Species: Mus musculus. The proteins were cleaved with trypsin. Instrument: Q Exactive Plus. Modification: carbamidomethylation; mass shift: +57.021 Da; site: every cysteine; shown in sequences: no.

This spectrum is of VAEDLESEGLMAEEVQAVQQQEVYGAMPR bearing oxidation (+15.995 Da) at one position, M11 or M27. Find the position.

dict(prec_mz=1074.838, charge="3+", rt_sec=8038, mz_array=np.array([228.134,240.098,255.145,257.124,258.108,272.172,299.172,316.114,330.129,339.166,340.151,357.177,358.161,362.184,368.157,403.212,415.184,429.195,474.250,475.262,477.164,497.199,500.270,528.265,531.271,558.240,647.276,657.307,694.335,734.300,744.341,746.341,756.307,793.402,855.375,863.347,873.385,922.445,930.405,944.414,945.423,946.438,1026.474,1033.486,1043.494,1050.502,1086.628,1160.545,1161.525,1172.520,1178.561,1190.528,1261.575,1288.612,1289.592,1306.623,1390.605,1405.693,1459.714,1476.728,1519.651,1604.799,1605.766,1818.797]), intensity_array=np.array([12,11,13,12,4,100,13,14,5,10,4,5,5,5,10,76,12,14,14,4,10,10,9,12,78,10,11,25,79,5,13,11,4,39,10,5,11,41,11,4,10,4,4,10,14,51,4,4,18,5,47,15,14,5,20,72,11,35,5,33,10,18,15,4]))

The modification resides on M11; written in full, VAEDLESEGLM[Oxidation]AEEVQAVQQQEVYGAMPR. It is M11, and not M27, that fits y3 at 403.212, y5 at 531.271 and y6 at 694.335.

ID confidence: 99%
Peak annotations:
int. VQ 228.134
int. QE-18 240.098
y2-17 255.145
int. QQ 257.124
int. QE 258.108
y2 272.172
int. VQA 299.172
int. AED 316.114
int. AEE 330.129
int. EVQ-18 339.166
int. EDL-18 340.151
int. EVQ 357.177
int. EDL 358.161
y3 403.212
b4 415.184
int. AEDL 429.195
y4 474.250
int. M[Oxidation]AEE 477.164
a5 500.270
b5 528.265
y5 531.271
b6 657.307
y6 694.335
b7 744.341
y7 793.402
b8-18 855.375
b8 873.385
y8 922.445
b9 930.405
y9-17 1033.486
b10 1043.494
y9 1050.502
y10-18 1160.545
b11-18 1172.520
y10 1178.561
b11 1190.528
b12 1261.575
y11-18 1288.612
y11-17 1289.592
y11 1306.623
b13 1390.605
y12 1405.693
y13-17 1459.714
y13 1476.728
b14 1519.651
y14 1604.799